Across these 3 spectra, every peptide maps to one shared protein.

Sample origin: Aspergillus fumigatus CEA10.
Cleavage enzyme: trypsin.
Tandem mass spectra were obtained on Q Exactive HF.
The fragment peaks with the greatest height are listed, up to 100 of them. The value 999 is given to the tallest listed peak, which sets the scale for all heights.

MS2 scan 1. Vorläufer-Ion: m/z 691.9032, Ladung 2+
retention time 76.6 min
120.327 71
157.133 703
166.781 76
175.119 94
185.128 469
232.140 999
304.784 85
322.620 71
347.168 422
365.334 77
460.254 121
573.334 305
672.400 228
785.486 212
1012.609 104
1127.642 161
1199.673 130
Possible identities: {"ALADGGLLVLLN(+0.98)GR": "99%"}
Marked peaks:
ion	m/z
y1	175.119
y2	232.140
y3	347.168
y4	460.254
y5	573.334
y6	672.400
y7	785.486
y10	1012.609
y11	1127.642
b2	185.128
a2	157.133

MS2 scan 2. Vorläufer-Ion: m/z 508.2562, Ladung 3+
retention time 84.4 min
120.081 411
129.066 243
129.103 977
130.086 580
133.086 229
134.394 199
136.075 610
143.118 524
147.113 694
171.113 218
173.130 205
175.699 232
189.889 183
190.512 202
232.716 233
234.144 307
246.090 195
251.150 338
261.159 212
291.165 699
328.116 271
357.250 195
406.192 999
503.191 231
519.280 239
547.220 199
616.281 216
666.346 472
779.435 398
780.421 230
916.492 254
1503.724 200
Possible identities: {"AGLDSYHLFIN(+0.98)GSK": "99%"}
Marked peaks:
ion	m/z
y1	147.113
y2	234.144
y3	291.165
y4	406.192
y5	519.280
y6	666.346
y7	779.435
y8	916.492
b2	129.066
y1-18	129.103
y1-17	130.086
internal GL-28	143.118
internal GL	171.113
internal HL	251.150
internal LF	261.159
internal DSYH	503.191
imm. F	120.081
imm. Y	136.075

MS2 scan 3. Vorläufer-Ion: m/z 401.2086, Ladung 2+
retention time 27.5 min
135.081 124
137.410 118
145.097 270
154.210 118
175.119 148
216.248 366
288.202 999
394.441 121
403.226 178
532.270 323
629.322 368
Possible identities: {"ATPEDLR": "99%"}
Marked peaks:
ion	m/z
y1	175.119
y2	288.202
y3	403.226
y4	532.270
y5	629.322
a2	145.097

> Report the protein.
Acetyl-CoA carboxylase (CUT6, A0A9P8NP38).